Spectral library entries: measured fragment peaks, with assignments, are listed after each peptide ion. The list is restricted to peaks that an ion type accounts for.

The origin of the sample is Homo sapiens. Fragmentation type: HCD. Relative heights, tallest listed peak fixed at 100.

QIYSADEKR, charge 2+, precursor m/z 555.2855
[136.08, 34] <immonium Y>
[175.12, 17] <y1>
[187.07, 2] <internal AD>
[214.16, 42] <a2>
[223.11, 6] <internal YS-CO>
[224.14, 17] <b2-H2O>
[225.12, 4] <b2-NH3>
[233.09, 2] <internal YS-H2O>
[242.15, 14] <b2>
[251.10, 2] <internal YS>
[303.21, 21] <y2>
[309.67, 1] <y5++>
[353.18, 10] <y6++>
[387.20, 5] <b3-H2O>
[388.19, 5] <b3-NH3>
[405.22, 2] <b3>
[425.71, 2] <y7-H2O++>
[426.20, 1] <y7-NH3++>
[432.26, 15] <y3>
[434.71, 19] <y7++>
[475.22, 2] <b4-NH3>
[491.25, 1] <y8++>
[546.28, 73] <p-H2O++>
[546.77, 82] <p-NH3++>
[618.32, 25] <y5>
[660.30, 2] <b6-H2O>
[687.34, 2] <y6-H2O>
[705.35, 52] <y6>
[850.41, 2] <y7-H2O>
[868.42, 100] <y7>
[981.50, 2] <y8>
ID confidence: 0.99

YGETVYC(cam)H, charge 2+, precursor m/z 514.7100
[102.06, 12] <immonium E>
[110.07, 22] <immonium H>
[133.04, 4] <immonium C(cam)>
[136.08, 100] <immonium Y>
[156.08, 27] <y1>
[173.13, 4] <internal TV-CO>
[187.07, 4] <internal GE>
[193.10, 6] <a2>
[201.12, 16] <internal TV>
[221.09, 16] <b2>
[270.11, 2] <internal GET-H2O>
[288.12, 2] <internal GET>
[298.10, 5] <y2-H2O>
[316.11, 19] <y2>
[479.17, 15] <y3>
[578.24, 2] <y4>
[679.29, 10] <y5>
[865.35, 9] <y7>
ID confidence: 0.99